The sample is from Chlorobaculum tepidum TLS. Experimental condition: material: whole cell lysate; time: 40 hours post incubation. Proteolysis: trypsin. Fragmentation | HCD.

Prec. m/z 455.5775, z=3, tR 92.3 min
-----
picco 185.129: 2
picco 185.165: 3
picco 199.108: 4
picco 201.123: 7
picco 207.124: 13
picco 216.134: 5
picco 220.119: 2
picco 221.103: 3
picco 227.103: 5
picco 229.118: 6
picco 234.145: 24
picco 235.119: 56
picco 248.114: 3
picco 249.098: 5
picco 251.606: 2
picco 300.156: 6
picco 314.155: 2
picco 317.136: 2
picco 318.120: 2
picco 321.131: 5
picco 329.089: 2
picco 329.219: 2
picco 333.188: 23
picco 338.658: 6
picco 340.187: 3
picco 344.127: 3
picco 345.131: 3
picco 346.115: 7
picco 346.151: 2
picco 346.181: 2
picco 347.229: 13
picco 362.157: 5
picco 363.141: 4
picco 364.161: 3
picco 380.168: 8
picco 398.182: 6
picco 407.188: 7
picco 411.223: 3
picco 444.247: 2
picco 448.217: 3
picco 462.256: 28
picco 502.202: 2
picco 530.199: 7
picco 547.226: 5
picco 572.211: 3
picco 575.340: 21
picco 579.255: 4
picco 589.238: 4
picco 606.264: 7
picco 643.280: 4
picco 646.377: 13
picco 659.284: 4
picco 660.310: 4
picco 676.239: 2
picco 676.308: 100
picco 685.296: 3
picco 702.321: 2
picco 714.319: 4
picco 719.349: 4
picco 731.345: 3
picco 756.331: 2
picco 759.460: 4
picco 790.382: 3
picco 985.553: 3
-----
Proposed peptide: NQHPELAIDLSK (prob. 0.99)
Mods: none | Chemical formula: C59H97N17O20 | Mass error: +0.8 ppm | Share of listed intensity explained: 34% | Backbone bonds with an ion: 7 of 11 | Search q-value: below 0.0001 | Protein: Pentapeptide repeat family protein (CT2067, Q8KAT8) | Position in protein: 46-57 | Order not shown by the fragments: N1-H3, P4-E5, S11-K12
Explained peaks:
216.13,y(2)-H2O
234.15,y(2)
300.16,internal AID
329.22,y(3)-H2O
340.19,internal PEL
346.15,internal HPE-H2O
347.23,y(3)
362.16,b(3)-H2O
363.14,b(3)-NH3
364.16,internal HPE
380.17,b(3)
411.22,internal PELA
444.25,y(4)-H2O
462.26,y(4)
575.34,y(5)
589.24,b(5)-NH3
606.26,b(5)
646.38,y(6)
702.32,b(6)-NH3
719.35,b(6)
759.46,y(7)
790.38,b(7)
985.55,y(9)